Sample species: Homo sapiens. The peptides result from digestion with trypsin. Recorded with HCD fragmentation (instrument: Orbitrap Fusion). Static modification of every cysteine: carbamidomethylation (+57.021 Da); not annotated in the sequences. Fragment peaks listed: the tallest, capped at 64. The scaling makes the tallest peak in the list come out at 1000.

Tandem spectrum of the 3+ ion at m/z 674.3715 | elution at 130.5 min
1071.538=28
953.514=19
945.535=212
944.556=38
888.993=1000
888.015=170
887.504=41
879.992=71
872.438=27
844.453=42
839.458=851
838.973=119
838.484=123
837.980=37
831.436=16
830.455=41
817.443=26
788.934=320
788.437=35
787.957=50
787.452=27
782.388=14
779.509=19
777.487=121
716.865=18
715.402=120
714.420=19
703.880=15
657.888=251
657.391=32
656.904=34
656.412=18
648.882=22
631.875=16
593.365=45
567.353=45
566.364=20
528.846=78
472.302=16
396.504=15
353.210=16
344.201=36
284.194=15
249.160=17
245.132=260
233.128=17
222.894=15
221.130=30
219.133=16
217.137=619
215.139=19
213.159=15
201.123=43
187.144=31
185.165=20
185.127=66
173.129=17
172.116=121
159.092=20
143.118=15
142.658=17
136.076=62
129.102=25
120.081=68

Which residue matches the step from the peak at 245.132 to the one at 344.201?
gap=99.069; residue=valine (V); residue mass=99.068

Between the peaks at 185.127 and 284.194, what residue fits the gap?
The two peaks differ by 99.067; this matches valine (V), residue mass 99.068.

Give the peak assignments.
y1 +R[+10.0083] 185.13; y2 +V 284.19; y5 +PVS 567.35; y7 +PL 777.49; y8++ +R[+10.0083] 472.30; y9++ +L 528.85; y10++ +E 593.37; y11++ +E 657.89; y12++ +D 715.40; y13++ +F 788.93; y14++ +T 839.46; y15++ +V 888.99; y16++ +L 945.54; b2 +ML 245.13; b3 +V 344.20; y11-H2O++ 648.88; y14-H2O++ 830.46; y15-H2O++ 879.99; a2 217.14; internal-VT-CO 173.13; internal-LV-CO 185.17; internal-VT 201.12; internal-LV 213.16; immonium F 120.08

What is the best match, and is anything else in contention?
MLVTFDEELR[+10.0083]PLPVSVR[+10.0083]
Posterior probability: 99%

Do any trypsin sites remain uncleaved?
None present.

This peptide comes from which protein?
26S proteasome non-ATPase regulatory subunit 2 (PSMD2, Q13200), residues 829 to 845.

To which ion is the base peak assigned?
m/z 888.993 represents y15++, namely the last 15 residues (VTFDEELRPLPVSVR), charge 2+.